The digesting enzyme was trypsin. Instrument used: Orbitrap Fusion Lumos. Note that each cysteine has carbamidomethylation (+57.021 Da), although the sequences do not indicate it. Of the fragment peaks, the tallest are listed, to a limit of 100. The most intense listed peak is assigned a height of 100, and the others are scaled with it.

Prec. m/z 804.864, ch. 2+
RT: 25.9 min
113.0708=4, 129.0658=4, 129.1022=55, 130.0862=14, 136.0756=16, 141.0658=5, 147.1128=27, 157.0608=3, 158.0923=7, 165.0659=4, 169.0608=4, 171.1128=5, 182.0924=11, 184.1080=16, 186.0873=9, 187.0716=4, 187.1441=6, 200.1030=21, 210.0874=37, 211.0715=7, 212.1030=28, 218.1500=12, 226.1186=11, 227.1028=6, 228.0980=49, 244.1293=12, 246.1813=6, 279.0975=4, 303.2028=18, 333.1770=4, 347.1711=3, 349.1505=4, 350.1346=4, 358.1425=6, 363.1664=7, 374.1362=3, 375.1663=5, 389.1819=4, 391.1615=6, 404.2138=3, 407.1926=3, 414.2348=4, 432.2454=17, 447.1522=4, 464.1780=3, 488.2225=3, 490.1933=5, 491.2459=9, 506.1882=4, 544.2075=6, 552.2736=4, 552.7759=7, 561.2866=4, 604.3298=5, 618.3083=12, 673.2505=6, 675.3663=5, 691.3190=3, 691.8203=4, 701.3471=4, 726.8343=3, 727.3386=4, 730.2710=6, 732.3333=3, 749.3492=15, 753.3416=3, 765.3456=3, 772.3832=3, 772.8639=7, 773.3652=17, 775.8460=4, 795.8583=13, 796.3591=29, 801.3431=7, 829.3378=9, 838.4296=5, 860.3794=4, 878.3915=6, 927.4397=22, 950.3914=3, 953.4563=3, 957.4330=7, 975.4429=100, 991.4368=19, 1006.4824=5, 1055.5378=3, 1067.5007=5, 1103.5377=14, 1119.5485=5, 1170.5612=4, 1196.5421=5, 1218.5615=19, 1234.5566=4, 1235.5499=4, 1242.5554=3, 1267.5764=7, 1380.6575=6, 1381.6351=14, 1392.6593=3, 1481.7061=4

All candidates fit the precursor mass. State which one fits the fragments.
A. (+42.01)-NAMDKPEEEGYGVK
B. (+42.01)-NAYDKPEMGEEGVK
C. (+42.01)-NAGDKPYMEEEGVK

B = (+42.01)-NAYDKPEMGEEGVK.

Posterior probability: 85%
Ion assignments:
  129.0658 a1
  129.1022 y1-H2O
  130.0862 y1-NH3
  136.0756 imm Y
  147.1128 y1
  157.0608 b1
  169.0608 int. GE-H2O
  187.0716 int. GE
  200.1030 a2
  210.0874 b2-H2O
  211.0715 b2-NH3
  227.1028 int. PE
  228.0980 b2
  244.1293 int. DK
  246.1813 y2
  279.0975 int. YD
  303.2028 y3
  350.1346 int. AYD
  358.1425 int. PEM
  363.1664 a3
  374.1362 b3-NH3
  391.1615 b3
  407.1926 int. YDK
  414.2348 y4-H2O
  432.2454 y4
  447.1522 int. EMGE
  488.2225 y9^2
  506.1882 b4
  544.2075 int. PEMGE
  552.2736 y10^2
  561.2866 y5
  618.3083 y6
  673.2505 int. PEMGEE
  691.3190 y12^2
  691.8203 y12^2 isotope
  726.8343 y13^2
  727.3386 y13^2 isotope
  749.3492 y7
  795.8583 precursor-H2O^2
  860.3794 b7
  878.3915 y8
  957.4330 y9-H2O
  975.4429 y9
  1103.5377 y10
  1218.5615 y11
  1381.6351 y12